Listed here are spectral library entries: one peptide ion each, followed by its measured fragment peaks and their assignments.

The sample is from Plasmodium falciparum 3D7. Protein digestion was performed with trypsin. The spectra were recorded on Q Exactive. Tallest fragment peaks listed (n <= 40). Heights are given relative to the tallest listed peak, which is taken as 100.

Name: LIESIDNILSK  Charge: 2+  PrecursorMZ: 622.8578
<mz>120.078</mz><i>18</i>
<mz>129.103</mz><i>8</i> "y1-H2O"
<mz>130.087</mz><i>6</i> "y1-NH3"
<mz>133.061</mz><i>6</i>
<mz>136.076</mz><i>10</i>
<mz>147.113</mz><i>7</i> "y1"
<mz>173.129</mz><i>2</i> "internal-SI-CO"
<mz>175.119</mz><i>2</i>
<mz>199.180</mz><i>100</i> "a2"
<mz>201.124</mz><i>4</i> "internal-SI"
<mz>212.067</mz><i>2</i>
<mz>215.140</mz><i>3</i> "internal-IE-CO"
<mz>227.175</mz><i>36</i> "b2"
<mz>228.135</mz><i>3</i> "internal-NI"
<mz>229.093</mz><i>3</i>
<mz>230.078</mz><i>5</i> "internal-DN"
<mz>233.165</mz><i>4</i>
<mz>234.145</mz><i>9</i> "y2"
<mz>243.134</mz><i>6</i> "internal-IE"
<mz>312.155</mz><i>3</i>
<mz>343.162</mz><i>7</i> "internal-IDN"
<mz>347.228</mz><i>11</i> "y3"
<mz>460.314</mz><i>2</i> "y4"
<mz>538.178</mz><i>2</i>
<mz>541.222</mz><i>3</i>
<mz>543.283</mz><i>2</i>
<mz>559.246</mz><i>2</i>
<mz>574.354</mz><i>13</i> "y5"
<mz>587.367</mz><i>3</i>
<mz>628.823</mz><i>3</i>
<mz>654.309</mz><i>6</i>
<mz>672.320</mz><i>4</i>
<mz>689.385</mz><i>21</i> "y6"
<mz>716.424</mz><i>3</i>
<mz>731.430</mz><i>2</i>
<mz>767.388</mz><i>3</i> "b7-H2O"
<mz>802.467</mz><i>7</i> "y7"
<mz>889.502</mz><i>38</i> "y8"
<mz>1000.533</mz><i>21</i> "y9-H2O"
<mz>1018.545</mz><i>57</i> "y9"
Estimated confidence: high

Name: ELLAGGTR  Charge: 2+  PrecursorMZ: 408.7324
<mz>129.103</mz><i>10</i>
<mz>130.086</mz><i>11</i>
<mz>136.076</mz><i>6</i>
<mz>147.113</mz><i>16</i>
<mz>157.134</mz><i>6</i> "internal-LA-CO"
<mz>158.093</mz><i>4</i> "y1-NH3"
<mz>175.119</mz><i>7</i> "y1"
<mz>185.129</mz><i>6</i> "internal-LA"
<mz>197.128</mz><i>15</i>
<mz>199.181</mz><i>3</i>
<mz>215.139</mz><i>47</i> "a2"
<mz>225.123</mz><i>8</i> "b2-H2O"
<mz>243.134</mz><i>20</i> "b2"
<mz>249.160</mz><i>3</i>
<mz>257.124</mz><i>3</i>
<mz>259.141</mz><i>3</i> "y2-NH3"
<mz>260.196</mz><i>2</i>
<mz>279.159</mz><i>4</i> "y6-NH3^2"
<mz>287.670</mz><i>2</i> "y6^2"
<mz>310.213</mz><i>5</i>
<mz>328.112</mz><i>5</i>
<mz>333.188</mz><i>10</i> "y3"
<mz>338.208</mz><i>20</i> "b3-H2O"
<mz>373.183</mz><i>4</i> "y4-NH3"
<mz>375.687</mz><i>11</i>
<mz>376.188</mz><i>13</i>
<mz>390.209</mz><i>84</i> "y4"
<mz>392.114</mz><i>2</i>
<mz>399.675</mz><i>3</i>
<mz>418.124</mz><i>4</i>
<mz>423.259</mz><i>2</i>
<mz>444.220</mz><i>4</i> "y5-NH3"
<mz>461.247</mz><i>100</i> "y5"
<mz>491.176</mz><i>7</i>
<mz>574.331</mz><i>66</i> "y6"
<mz>604.270</mz><i>2</i>
<mz>649.315</mz><i>2</i>
<mz>678.314</mz><i>4</i>
<mz>719.418</mz><i>6</i>
<mz>1077.571</mz><i>4</i>
Estimated confidence: high

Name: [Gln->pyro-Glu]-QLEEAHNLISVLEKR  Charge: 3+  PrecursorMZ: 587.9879
<mz>120.078</mz><i>5</i>
<mz>129.102</mz><i>8</i>
<mz>136.076</mz><i>4</i>
<mz>159.113</mz><i>5</i> "internal-SV-CO"
<mz>175.119</mz><i>18</i> "y1"
<mz>185.165</mz><i>3</i>
<mz>187.108</mz><i>3</i> "internal-SV"
<mz>197.129</mz><i>10</i> "a2"
<mz>225.123</mz><i>8</i> "b2"
<mz>233.164</mz><i>3</i>
<mz>241.083</mz><i>3</i> "internal-EE-H2O"
<mz>259.094</mz><i>4</i> "internal-EE"
<mz>273.174</mz><i>5</i> "y4^2"
<mz>303.214</mz><i>19</i> "y2"
<mz>308.162</mz><i>4</i>
<mz>325.187</mz><i>4</i>
<mz>365.184</mz><i>3</i>
<mz>432.258</mz><i>14</i> "y3"
<mz>545.340</mz><i>31</i> "y4"
<mz>549.315</mz><i>4</i>
<mz>621.624</mz><i>3</i>
<mz>644.404</mz><i>14</i> "y5"
<mz>662.400</mz><i>4</i>
<mz>691.306</mz><i>4</i> "b6"
<mz>731.440</mz><i>100</i> "y6"
<mz>777.355</mz><i>3</i> "a7"
<mz>793.447</mz><i>3</i>
<mz>805.348</mz><i>38</i> "b7"
<mz>844.520</mz><i>6</i> "y7"
<mz>850.458</mz><i>27</i>
<mz>890.437</mz><i>3</i> "a8"
<mz>918.432</mz><i>46</i> "b8"
<mz>963.540</mz><i>5</i>
<mz>1071.645</mz><i>4</i> "y9"
<mz>1100.531</mz><i>12</i> "b10-H2O"
<mz>1140.595</mz><i>4</i>
<mz>1208.706</mz><i>13</i> "y10"
<mz>1279.741</mz><i>6</i> "y11"
<mz>1761.955</mz><i>18</i> "parent"
<mz>2257.309</mz><i>8</i>
Estimated confidence: high